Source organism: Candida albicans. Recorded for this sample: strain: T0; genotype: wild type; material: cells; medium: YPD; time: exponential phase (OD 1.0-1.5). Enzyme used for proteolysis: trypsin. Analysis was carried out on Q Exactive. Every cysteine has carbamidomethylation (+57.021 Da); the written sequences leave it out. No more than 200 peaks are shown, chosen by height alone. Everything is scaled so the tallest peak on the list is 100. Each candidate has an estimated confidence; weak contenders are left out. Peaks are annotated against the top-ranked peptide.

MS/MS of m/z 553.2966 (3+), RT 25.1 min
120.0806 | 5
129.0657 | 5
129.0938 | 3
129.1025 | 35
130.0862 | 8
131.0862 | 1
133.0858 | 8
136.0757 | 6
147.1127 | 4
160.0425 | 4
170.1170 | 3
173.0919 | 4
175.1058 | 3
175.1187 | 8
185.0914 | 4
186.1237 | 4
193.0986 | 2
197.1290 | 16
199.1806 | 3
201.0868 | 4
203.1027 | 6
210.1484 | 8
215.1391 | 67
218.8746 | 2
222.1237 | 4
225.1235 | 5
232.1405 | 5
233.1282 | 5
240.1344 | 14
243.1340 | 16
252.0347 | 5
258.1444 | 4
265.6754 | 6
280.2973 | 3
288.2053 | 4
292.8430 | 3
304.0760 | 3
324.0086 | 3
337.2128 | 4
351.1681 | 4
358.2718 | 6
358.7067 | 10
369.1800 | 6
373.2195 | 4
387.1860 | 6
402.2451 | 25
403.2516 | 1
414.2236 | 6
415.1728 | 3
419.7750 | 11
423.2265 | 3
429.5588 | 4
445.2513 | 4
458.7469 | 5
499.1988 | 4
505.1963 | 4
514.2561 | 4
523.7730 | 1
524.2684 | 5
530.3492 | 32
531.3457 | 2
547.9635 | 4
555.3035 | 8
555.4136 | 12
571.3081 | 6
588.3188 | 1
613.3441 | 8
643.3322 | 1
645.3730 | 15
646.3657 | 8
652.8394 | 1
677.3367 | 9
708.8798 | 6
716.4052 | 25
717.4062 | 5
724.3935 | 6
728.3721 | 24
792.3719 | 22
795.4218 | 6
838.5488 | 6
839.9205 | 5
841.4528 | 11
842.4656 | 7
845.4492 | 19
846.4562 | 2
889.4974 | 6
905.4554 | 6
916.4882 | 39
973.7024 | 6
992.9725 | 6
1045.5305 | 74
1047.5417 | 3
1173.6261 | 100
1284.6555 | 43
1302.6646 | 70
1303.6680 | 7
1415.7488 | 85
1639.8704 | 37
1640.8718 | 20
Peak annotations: 175.1187: y1 +R, 288.2053: y2 +L, 402.2451: y3 +N, 530.3492: y4 +K, 265.6754: y4++, 645.3730: y5 +D, 716.4052: y6 +A, 358.7067: y6++, 845.4492: y7 +E, 423.2265: y7++, 916.4882: y8 +A, 458.7469: y8++, 1045.5305: y9 +E, 1173.6261: y10 +K, 1302.6646: y11 +E, 1415.7488: y12 +I, 243.1340: b2 +EI, 414.2236: y7-H2O++, 514.2561: y9-H2O++, 1284.6555: y11-H2O, 643.3322: y11-NH3++, 225.1235: b2-H2O, 724.3935: b6-H2O, 795.4218: b7-H2O, 677.3367: b12-NH3++, 215.1391: a2, 173.0919: int. EA-CO, 201.0868: int. EA, 240.1344: int. EK-H2O, 258.1444: int. EK, 369.1800: int. EKE-H2O, 387.1860: int. EKE, 403.2516: y3 13C, 717.4062: y6 13C, 846.4562: y7 13C, 1303.6680: y11 13C
Best match: EIIEKEAEADKNLR (confidence 99%)
Calculated monoisotopic mass: 1656.8683 Da
Explained intensity: 63%
Cleavages seen: 12 of 13
Order taken from the database: E1-I2